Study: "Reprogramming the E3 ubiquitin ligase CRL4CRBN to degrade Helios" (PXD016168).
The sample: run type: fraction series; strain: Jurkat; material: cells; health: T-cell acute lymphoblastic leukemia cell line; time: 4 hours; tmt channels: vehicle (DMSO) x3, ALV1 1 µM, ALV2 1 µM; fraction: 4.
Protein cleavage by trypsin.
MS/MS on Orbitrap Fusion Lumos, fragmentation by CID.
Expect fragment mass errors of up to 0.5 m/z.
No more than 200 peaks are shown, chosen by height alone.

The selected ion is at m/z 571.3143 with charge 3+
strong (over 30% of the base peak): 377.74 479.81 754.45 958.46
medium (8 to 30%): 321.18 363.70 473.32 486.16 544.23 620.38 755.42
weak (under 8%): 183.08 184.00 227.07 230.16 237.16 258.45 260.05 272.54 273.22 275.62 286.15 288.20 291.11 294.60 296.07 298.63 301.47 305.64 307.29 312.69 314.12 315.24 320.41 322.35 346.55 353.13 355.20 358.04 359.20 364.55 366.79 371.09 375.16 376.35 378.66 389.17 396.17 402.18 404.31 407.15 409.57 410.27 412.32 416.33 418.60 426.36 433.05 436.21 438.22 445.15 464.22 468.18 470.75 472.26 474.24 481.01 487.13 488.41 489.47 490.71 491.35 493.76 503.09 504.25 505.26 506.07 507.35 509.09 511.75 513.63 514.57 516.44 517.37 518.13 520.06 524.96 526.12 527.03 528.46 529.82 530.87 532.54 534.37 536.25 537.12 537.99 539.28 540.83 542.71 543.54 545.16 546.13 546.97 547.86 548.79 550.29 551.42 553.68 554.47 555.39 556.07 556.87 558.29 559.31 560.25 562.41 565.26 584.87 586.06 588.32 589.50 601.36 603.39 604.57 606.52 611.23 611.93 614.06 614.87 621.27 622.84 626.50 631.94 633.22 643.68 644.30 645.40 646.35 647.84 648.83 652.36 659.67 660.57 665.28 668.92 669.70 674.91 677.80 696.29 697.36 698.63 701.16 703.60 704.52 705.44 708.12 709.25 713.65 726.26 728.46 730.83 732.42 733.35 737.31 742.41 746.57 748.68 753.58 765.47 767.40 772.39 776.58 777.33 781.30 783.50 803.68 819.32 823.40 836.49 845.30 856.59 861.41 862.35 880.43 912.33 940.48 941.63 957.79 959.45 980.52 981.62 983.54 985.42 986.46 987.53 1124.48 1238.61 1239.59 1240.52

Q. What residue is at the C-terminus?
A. The residue is lysine (K).

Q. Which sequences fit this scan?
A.
1. [TMT6plex]-EGQPIPESGDPK[TMT6plex] 99%

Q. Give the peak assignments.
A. 237.16 = y2(2+), 321.18 = b4(2+), 376.35 = y1, 377.74 = b5(2+), 470.75 = y7-18(2+), 473.32 = y2, 474.24 = y2 M+1, 479.81 = y7(2+), 534.37 = b8(2+), 544.23 = b3, 545.16 = b3 M+1, 553.68 = b9-18(2+), 588.32 = y3, 589.50 = y3 M+1, 620.38 = b10(2+), 645.40 = y4, 646.35 = y4 M+1, 732.42 = y5, 733.35 = y5 M+1, 754.45 = b5, 755.42 = b5 M+1, 958.46 = y7, 959.45 = y7 M+1, 1239.59 = b10, 1240.52 = b10 M+1

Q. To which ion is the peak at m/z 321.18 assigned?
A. m/z 321.18 is assigned as b4(2+), that is, the first 4 residues (EGQP), charge 2+.